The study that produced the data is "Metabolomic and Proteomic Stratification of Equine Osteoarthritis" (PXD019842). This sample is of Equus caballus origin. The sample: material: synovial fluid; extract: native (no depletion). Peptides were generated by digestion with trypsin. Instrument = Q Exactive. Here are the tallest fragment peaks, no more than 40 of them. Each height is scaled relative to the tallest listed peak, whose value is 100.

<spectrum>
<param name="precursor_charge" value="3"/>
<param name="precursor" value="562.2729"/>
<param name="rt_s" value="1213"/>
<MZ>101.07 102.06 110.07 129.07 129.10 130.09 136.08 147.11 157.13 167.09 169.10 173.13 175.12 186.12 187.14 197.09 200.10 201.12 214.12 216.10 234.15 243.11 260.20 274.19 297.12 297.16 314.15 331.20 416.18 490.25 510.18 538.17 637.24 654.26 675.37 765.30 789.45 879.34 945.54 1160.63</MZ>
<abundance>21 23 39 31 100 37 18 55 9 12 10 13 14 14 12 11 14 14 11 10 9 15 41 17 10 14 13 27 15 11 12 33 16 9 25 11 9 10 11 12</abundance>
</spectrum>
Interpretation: EC[Carbamidomethyl]EHVQNLGKDDLK
Assignment confidence: 90%
Formula: C69H113N21O26S; Theoretical neutral mass: 1683.7886 Da; Mass error: +4.9 ppm; Intensity explained: 55%; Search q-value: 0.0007; Protein match: Afamin (AFM, F7B3I5); Residues: 415-428; Precursor neutral mass: 1683.797 Da; Order not fixed by the main ion series: E1-L8, G9-K10
Annotation:
immonium Q	101.07
a1+	102.06
immonium H	110.07
y1-H2O+	129.10
y1-NH3+	130.09
y1+	147.11
y2+	260.20
int(GKDD)	416.18
y4+	490.25
b4-H2O+	538.17
b5-H2O+	637.24
y6+	675.37
b6-H2O+	765.30
b7-H2O+	879.34
Probable second peptide in the scan: VNGAAISQGVQTTKPSK, 3+, precursor 562.65. Ions: b2+ 214.12, y2+ 234.15, y3+ 331.20, y7+ 789.45, y9+ 945.54, y11+ 1160.63